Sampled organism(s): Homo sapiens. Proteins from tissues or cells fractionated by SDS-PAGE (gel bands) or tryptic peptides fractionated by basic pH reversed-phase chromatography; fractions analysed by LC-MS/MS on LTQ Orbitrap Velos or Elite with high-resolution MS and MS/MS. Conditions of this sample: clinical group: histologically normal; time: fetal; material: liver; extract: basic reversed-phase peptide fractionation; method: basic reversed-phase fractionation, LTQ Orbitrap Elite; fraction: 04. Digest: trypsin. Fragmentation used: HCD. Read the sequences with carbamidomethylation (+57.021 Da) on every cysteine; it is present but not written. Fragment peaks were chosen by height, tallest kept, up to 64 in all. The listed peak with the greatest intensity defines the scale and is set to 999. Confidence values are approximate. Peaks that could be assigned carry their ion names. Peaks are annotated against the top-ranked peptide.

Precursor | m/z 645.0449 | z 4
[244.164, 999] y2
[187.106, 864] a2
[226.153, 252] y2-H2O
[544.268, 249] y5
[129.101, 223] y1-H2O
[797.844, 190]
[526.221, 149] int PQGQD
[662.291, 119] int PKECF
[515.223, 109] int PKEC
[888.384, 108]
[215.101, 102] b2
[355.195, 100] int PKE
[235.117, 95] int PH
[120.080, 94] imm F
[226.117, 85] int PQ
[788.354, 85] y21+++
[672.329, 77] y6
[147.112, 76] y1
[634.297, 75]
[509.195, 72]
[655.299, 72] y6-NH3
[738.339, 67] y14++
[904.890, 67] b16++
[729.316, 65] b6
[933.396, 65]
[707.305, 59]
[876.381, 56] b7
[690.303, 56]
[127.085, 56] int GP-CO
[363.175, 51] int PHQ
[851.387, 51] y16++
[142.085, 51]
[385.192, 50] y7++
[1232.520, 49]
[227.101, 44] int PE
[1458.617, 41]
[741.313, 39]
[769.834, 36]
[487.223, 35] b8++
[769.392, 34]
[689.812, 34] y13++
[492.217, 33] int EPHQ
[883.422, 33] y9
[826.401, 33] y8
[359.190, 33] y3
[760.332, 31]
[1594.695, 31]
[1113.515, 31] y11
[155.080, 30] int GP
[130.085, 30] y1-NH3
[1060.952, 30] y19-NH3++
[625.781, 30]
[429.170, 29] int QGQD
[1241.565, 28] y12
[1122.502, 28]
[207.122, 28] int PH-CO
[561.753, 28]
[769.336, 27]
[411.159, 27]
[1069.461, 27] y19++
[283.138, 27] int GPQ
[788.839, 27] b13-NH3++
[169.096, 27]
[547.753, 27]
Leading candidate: DVPKECFPEPHQETGGPQGQDPK
Reliability: confident, 99%
Could also be: nothing close
Molecular formula: C110H165N31O39S
Calculated mass: 2576.1602 Da
Precursor error: -3.7 ppm
From protein: Hemogen (HEMGN, Q9BXL5)
Position in protein: 417-439
Organism: Homo sapiens
Order not fixed by the main ion series: D1-V2, P3-K4, E5-C6, E13-T14, G19-Q20